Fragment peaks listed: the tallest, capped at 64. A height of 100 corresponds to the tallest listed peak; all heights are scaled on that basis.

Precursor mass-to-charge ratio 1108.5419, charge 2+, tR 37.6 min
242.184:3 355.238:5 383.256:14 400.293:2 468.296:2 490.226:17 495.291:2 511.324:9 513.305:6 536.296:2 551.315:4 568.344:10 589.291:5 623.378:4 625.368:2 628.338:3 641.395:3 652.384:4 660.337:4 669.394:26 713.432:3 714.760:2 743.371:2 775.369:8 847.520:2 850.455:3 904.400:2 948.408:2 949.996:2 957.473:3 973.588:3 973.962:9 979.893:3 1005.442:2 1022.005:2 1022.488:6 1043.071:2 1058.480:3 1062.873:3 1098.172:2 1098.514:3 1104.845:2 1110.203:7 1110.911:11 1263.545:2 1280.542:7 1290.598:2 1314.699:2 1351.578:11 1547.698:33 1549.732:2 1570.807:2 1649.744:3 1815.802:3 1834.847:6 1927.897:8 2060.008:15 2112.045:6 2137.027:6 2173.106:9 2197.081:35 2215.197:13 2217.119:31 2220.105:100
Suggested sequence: (carb)-ILLQGTPVAQM(ox)TEDAVDAER
Confidence in the match: probable, 90%
Modifications: carbamylation on the N-terminus and oxidation on M11; Explained intensity: 32%; Bond coverage: 12 of 19; Protein match: Complement C3 (C3, P01024); Residues the ladder does not order: L3-Q4, P7-V8, Q10-M11, E13-D14, D17-R20
Peak assignments: 490.226 = y4 | 589.291 = y5 +V | 660.337 = y6 +A | 904.400 = y8 +ED | 1005.442 = y9 +T | 1280.542 = y11 +QM(ox) | 1351.578 = y12 +A | 1547.698 = y14 +PV | 973.962 = y18^2 | 2060.008 = y19 +L | 511.324 = b4 | 568.344 = b5 +G | 669.394 = b6 +T | 1815.802 = y17-H2O | 551.315 = b5-NH3 | 242.184 = a2 | 641.395 = a6

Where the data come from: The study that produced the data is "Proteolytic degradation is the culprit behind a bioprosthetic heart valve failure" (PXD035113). The analysed material came from Homo sapiens. Protein digestion was performed with trypsin. Measured on maXis.